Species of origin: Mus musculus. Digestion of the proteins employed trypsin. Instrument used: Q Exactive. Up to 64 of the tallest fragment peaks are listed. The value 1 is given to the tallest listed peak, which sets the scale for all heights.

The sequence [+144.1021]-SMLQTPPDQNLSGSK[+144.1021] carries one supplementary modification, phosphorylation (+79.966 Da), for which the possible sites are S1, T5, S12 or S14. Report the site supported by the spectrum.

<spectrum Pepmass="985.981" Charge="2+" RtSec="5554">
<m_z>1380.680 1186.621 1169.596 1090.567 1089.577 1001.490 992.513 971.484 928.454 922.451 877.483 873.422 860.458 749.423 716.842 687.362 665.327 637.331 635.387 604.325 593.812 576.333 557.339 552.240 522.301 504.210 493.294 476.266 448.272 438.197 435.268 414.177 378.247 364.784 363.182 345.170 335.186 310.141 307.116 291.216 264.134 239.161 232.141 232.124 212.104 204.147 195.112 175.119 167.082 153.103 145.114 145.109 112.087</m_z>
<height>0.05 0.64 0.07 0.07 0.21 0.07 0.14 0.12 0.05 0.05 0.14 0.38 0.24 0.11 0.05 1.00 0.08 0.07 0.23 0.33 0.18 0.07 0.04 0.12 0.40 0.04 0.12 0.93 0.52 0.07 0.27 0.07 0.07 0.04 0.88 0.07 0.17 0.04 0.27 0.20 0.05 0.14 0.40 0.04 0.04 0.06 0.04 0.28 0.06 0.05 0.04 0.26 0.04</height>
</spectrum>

The signal assigned to b1+ at 232.141, b2+ at 363.182 and b3+ at 476.266 is compatible with T5 and not with S1. Supporting ion data: y4+ at 522.301, y5+ at 635.387 and y10+ at 1186.621. Fit: T5, not S12. Supporting ion data: y3+ at 435.268, y4+ at 522.301 and y10+ at 1186.621. Fit: T5, not S14. The site is T5, that is, [+144.1021]-SMLQT[+79.9663]PPDQNLSGSK[+144.1021].

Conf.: confident
Peak annotations: 687.36 -> b5-H3PO4+ | 476.27 -> b3+ | 363.18 -> b2+ | 1186.62 -> y10+ | 448.27 -> a3+ | 232.14 -> b1+ | 522.30 -> y4+ | 604.33 -> b4+ | 435.27 -> y3+ | 145.11 -> cleaved tag | 860.46 -> y7-NH3+ | 635.39 -> y5+ | 1089.58 -> y9+ | 291.22 -> y1+ | 593.81 -> y10++ | 335.19 -> a2+ | 877.48 -> y7+ | 992.51 -> y8+ | 552.24 -> int. PPDQN | 749.42 -> y6+ | 665.33 -> int. PPDQNL | 378.25 -> y2+ | 438.20 -> int. PPDQ | 576.33 -> a4+ | 345.17 -> b2-H2O+ | 1169.60 -> y10-NH3+ | 204.15 -> a1+ | 195.11 -> int. PP | 310.14 -> int. PPD